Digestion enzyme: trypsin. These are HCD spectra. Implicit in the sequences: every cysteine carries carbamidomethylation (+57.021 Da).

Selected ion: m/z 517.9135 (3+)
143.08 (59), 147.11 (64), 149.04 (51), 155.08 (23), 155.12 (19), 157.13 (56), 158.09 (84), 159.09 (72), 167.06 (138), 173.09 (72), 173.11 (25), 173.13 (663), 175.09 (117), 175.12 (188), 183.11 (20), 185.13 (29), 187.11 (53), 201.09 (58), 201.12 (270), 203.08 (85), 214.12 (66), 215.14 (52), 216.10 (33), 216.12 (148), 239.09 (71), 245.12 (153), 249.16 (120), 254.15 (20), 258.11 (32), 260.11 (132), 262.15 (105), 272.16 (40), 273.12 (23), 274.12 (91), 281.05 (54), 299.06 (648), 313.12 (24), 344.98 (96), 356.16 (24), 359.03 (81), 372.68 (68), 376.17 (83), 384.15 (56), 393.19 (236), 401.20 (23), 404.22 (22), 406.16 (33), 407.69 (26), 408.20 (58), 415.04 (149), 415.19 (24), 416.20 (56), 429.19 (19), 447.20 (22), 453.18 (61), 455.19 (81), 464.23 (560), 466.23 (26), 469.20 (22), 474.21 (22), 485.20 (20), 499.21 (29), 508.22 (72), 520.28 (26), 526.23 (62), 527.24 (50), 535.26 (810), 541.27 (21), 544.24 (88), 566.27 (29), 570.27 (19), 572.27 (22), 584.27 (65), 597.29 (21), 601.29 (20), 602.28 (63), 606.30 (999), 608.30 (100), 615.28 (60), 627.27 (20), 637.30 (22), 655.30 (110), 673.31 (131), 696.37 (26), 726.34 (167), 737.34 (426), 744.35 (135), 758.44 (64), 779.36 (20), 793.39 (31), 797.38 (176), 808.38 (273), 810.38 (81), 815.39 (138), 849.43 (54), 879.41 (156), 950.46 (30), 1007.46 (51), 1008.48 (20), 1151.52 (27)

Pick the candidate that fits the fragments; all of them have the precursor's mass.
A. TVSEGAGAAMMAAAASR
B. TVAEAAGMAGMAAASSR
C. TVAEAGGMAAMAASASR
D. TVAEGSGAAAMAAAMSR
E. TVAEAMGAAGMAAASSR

Answer: D (TVAEGSGAAAMAAAMSR).

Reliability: firm
Fragment ions:
* 606.30 = y6
* 535.26 = y5
* 173.13 = a2
* 464.23 = y4
* 737.34 = y7
* 808.38 = y8
* 201.12 = b2
* 393.19 = y3
* 175.12 = y1
* 797.38 = b10-H2O
* 726.34 = b9-H2O
* 879.41 = y9
* 245.12 = y2-NH3
* 815.39 = b10
* 744.35 = b9
* 673.31 = b8
* 175.09 = int. AM-CO
* 655.30 = b8-H2O
* 262.15 = y2
* 274.12 = int. AAM
* 203.08 = int. AM
* 158.09 = y1-NH3
* 376.17 = y3-NH3
* 173.09 = int. AE-CO
* 214.12 = int. AAA
* 584.27 = b7-H2O
* 602.28 = b7
* 143.08 = int. AA
* 201.09 = int. AE
* 527.24 = b6-H2O
* 272.16 = b3
* 258.11 = int. AEG
* 950.46 = y10
* 1151.52 = y13
* 273.12 = int. GSGA
* 401.20 = b4
* 447.20 = y4-NH3
* 254.15 = b3-H2O
* 183.11 = b2-H2O